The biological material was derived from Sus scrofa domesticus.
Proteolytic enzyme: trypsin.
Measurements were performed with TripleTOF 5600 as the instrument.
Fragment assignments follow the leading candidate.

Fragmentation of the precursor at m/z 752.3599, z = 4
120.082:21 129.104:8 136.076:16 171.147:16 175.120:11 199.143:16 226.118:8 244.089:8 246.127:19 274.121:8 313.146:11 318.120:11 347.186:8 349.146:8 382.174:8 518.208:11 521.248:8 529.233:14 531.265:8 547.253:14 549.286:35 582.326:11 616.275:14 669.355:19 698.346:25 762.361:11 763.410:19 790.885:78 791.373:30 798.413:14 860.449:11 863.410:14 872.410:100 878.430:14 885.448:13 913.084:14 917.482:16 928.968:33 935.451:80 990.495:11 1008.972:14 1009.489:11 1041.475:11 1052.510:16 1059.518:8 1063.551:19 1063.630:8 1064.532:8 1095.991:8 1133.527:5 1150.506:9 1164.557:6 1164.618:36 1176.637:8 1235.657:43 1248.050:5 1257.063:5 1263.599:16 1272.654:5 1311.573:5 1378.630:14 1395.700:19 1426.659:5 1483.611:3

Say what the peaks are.
175.120: y1
549.286: y4
763.410: y6
878.430: y7
935.451: y8
1063.551: y9
1164.618: y10
1235.657: y11
698.346: y12++
762.361: y13++
790.885: y14++
872.410: y15++
928.968: y16++
1008.972: y17++
1095.991: y19++
913.084: y24+++
199.143: b2
582.326: b6
669.355: b7
990.495: b10
1150.506: b11
1263.599: b12
1426.659: b13
318.120: y2-NH3
531.265: y4-H2O
1378.630: y12-NH3
863.410: y15-H2O++
1248.050: y22-NH3++
1311.573: y23-H2O++
798.413: b8-H2O
885.448: b9-H2O
171.147: a2
226.118: int. PQ
246.127: int. C[+57.0215]L-CO
274.121: int. C[+57.0215]L
547.253: int. PQSSF
120.082: immonium F
136.076: immonium Y

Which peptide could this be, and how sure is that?
VVAPQSSFSSC[+57.0215]LYGQC[+57.0215]ATKGDTLTLC[+57.0215]R
Probability correct: 99%
Next best: nothing close

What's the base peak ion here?
m/z 872.410 is identified as y15++, representing the last 15 residues (YGQCATKGDTLTLCR), charge 2+.